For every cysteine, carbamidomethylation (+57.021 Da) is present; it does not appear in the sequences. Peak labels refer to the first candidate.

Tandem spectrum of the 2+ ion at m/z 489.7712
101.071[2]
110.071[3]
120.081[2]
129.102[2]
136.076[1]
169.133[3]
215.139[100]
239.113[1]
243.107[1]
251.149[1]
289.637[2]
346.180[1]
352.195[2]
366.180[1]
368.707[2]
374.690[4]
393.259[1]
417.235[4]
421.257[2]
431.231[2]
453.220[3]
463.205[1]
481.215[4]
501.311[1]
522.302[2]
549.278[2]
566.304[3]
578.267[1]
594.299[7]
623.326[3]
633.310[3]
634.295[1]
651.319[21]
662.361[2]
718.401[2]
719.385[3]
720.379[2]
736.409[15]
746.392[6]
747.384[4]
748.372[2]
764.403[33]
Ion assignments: 215.139 y2+ +PV, 243.107 b3+ +GGQ, 481.215 b5+ +TH, 594.299 b6+ +L, 651.319 b7+ +G, 764.403 b8+ +L, 431.231 b9++ +P, 463.205 b5-H2O+, 633.310 b7-H2O+, 634.295 b7-NH3+, 746.392 b8-H2O+, 747.384 b8-NH3+, 453.220 a5+, 566.304 a6+, 623.326 a7+, 736.409 a8+, 239.113 internal TH, 251.149 internal HL, 352.195 internal THL, 421.257 internal HLGL, 101.071 Q immonium, 110.071 H immonium
Likeliest peptide: GGQTHLGLPV
Match probability: 99%
Also possible: none found
Modifications: none
Monoisotopic mass: 977.5294 Da
Mass error: -1.6 ppm
Intensity explained: 84%
Backbone bonds with an ion: 6 of 9
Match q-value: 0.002
Taxon: Homo sapiens
Measured neutral mass: 977.528 Da

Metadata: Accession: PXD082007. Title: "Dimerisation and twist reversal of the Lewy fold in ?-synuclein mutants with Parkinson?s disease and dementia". This one is from Homo sapiens. Recorded for this sample: material: brain; extract: sarkosyl-insoluble fraction; method: label-free LC-MS/MS, Q Exactive Plus. The protease used was trypsin. Which fragmentation method? HCD.